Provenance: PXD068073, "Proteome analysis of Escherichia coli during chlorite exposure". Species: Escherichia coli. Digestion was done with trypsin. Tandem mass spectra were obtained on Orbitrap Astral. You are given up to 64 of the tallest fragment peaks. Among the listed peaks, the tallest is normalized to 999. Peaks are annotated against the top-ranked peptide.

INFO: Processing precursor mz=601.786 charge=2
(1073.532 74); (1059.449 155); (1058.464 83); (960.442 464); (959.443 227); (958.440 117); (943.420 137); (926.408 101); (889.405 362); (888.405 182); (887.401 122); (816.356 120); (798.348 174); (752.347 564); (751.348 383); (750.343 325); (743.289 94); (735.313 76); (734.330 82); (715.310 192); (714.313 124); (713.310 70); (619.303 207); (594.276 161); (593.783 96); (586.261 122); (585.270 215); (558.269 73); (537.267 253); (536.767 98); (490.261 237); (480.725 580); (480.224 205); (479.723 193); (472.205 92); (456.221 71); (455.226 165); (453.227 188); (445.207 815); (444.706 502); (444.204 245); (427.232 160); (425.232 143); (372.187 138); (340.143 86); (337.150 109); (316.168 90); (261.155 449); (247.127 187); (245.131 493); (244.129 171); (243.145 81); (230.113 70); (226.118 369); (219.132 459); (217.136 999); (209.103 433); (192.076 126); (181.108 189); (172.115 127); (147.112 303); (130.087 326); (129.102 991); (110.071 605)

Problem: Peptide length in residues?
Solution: A total of 10 residues.

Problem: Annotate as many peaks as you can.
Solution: 147.112 y1, 261.155 y2, 490.261 y4, 619.303 y5, 750.343 y6, 887.401 y7, 444.204 y7 2+, 958.440 y8, 479.723 y8 2+, 245.131 b2, 316.168 b3, 453.227 b4, 713.310 b6, 129.102 y1-H2O, 130.087 y1-NH3, 243.145 y2-H2O, 244.129 y2-NH3, 372.187 y3-NH3, 217.136 a2, 425.232 a4, 340.143 int. AHM, 110.071 Imm-H, 480.224 y8 2+ isotope

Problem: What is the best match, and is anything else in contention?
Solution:
1. MLAHMETQNK, near certain, 99%

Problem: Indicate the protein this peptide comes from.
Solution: Periplasmic chaperone Spy (spy, Q8XDZ4), residues 116 to 125.

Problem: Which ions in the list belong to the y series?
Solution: y1, y2, y4, y5, y6, y7 and y8.

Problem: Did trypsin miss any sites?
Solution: Zero.

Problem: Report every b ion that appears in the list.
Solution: b2, b3, b4 and b6.